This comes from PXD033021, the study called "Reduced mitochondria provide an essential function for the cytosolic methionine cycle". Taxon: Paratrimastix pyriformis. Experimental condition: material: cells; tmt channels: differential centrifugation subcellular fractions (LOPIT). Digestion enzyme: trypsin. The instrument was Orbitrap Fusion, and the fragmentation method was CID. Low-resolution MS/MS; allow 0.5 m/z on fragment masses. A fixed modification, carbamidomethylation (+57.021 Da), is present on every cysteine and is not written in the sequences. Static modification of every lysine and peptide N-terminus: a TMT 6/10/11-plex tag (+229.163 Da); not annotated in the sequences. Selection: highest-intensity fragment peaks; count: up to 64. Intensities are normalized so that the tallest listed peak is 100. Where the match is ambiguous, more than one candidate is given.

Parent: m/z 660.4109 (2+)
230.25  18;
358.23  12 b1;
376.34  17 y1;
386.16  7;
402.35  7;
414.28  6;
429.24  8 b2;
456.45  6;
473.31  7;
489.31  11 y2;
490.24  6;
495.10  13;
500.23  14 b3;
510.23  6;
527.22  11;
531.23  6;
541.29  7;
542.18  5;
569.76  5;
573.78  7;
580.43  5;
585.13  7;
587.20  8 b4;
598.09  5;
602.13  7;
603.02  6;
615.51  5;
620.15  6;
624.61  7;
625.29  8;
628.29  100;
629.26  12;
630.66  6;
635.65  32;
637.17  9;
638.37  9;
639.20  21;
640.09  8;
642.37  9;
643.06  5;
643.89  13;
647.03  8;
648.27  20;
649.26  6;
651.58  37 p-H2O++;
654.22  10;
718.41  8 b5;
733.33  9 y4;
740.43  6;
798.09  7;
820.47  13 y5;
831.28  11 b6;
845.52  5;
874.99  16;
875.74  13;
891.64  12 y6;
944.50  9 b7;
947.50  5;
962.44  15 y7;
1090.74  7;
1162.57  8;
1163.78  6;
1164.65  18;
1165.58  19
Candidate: QAASMILK
Est. probability: 99%
Mods: only the fixed ones
Error: +1.8 ppm
Cleavages seen: 7 of 7
Protein: ATP-dependent RNA helicase DOB1 (PAPYR_3393, A0ABQ8UMG4)
Observed mass: 1318.807 Da